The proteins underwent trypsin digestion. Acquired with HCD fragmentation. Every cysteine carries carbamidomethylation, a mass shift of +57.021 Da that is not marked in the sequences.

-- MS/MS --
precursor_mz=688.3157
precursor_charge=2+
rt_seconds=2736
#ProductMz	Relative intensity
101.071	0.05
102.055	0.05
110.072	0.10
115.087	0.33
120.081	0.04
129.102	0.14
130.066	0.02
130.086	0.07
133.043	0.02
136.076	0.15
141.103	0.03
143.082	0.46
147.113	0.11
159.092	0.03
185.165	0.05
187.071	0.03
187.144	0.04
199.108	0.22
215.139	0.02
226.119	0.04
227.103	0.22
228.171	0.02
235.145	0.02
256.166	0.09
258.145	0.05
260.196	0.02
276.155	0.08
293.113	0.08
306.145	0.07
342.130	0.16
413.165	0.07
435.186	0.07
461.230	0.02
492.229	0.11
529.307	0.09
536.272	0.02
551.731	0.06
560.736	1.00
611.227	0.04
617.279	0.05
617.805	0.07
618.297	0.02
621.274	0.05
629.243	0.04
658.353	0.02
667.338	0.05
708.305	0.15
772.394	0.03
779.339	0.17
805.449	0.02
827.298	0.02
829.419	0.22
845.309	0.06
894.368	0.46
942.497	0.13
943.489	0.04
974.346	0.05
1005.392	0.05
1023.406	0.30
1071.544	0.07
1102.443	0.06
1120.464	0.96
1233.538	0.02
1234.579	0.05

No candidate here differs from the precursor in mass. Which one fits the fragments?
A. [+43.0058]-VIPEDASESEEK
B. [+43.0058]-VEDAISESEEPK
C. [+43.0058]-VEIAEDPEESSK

A fits best. The number of matched b and y ions is 14 for A, 4 for B and 4 for C.

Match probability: 0.99
Labelled peaks: 102.06 imm(E); 115.09 a1; 129.10 y1-H2O; 130.09 y1-NH3; 143.08 b1; 147.11 y1; 187.07 internal DA; 199.11 internal PE-CO; 227.10 internal PE; 228.17 a2; 256.17 b2; 258.15 y2-H2O; 276.16 y2; 342.13 internal PED; 413.17 internal PEDA; 492.23 y4; 551.73 y10-H2O++; 560.74 y10++; 617.28 y11++; 621.27 y5; 629.24 internal PEDASE; 708.31 y6; 779.34 y7; 894.37 y8; 1005.39 y9-H2O; 1023.41 y9; 1120.46 y10; 1233.54 y11